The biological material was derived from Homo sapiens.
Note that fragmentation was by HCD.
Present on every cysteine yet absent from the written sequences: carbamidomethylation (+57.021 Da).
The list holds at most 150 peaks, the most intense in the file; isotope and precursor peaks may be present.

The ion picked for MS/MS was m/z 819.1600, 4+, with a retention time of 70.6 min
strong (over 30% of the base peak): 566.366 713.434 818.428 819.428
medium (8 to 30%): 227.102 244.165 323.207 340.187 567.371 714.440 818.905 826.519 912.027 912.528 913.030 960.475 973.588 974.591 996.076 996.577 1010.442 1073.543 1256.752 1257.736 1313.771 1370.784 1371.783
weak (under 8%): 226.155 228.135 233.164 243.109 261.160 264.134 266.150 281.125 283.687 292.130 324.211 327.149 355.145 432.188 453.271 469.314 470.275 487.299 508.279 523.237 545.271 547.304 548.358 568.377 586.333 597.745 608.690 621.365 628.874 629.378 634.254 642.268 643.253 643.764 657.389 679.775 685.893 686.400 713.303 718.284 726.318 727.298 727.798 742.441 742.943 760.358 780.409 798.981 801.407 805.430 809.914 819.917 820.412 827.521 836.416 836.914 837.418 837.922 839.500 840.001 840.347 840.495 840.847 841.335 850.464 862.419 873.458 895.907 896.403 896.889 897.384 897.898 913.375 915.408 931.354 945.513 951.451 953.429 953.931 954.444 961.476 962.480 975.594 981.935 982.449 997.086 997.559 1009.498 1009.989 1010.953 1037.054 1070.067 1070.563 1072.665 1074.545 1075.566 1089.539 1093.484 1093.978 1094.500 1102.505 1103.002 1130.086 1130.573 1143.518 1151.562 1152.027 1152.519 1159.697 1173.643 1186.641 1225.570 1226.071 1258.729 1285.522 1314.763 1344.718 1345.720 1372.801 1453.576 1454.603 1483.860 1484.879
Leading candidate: (+42.01)-CDTPPPCPRCPAPELLGGPSVFLFPPKPK (prob. 0.99)
PTMs: acetylation on the N-terminus
Formula: C149H229N37O40S3
Explained intensity: 48%
Bonds covered: 15 of 28
Protein: Immunoglobulin heavy constant gamma 3 (IGHG3, P01860)
Organism: Homo sapiens
Precursor neutral mass: 3272.611 Da
Peak labels:
244.165: y2
469.314: y4
566.366: y5
283.687: y5²⁺
713.434: y6
826.519: y7
973.588: y8
487.299: y8²⁺
1072.665: y9
1159.697: y10
1256.752: y11
628.874: y11²⁺
1313.771: y12
657.389: y12²⁺
1370.784: y13
685.893: y13²⁺
1483.860: y14
742.441: y14²⁺
798.981: y15²⁺
912.027: y17²⁺
996.076: y19²⁺
226.155: y2-H2O
227.102: internal PE
228.135: internal LGG
233.164: internal FL-CO
261.160: internal FL
266.150: internal PAP
323.207: internal PPK
340.187: internal PEL
355.145: internal PPC
453.271: internal PELL
470.275: internal FPPK
508.279: internal PAPEL
621.365: internal PAPELL
324.211: internal PPK+i
567.371: y5+i
568.377: y5+2i
629.378: y11²⁺+i
686.400: y13²⁺+i
714.440: y6+i
742.943: y14²⁺+i
827.521: y7+i
912.528: y17²⁺+i
913.030: y17²⁺+2i
974.591: y8+i
975.594: y8+2i
996.577: y19²⁺+i
997.086: y19²⁺+2i
1314.763: y12+i
1371.783: y13+i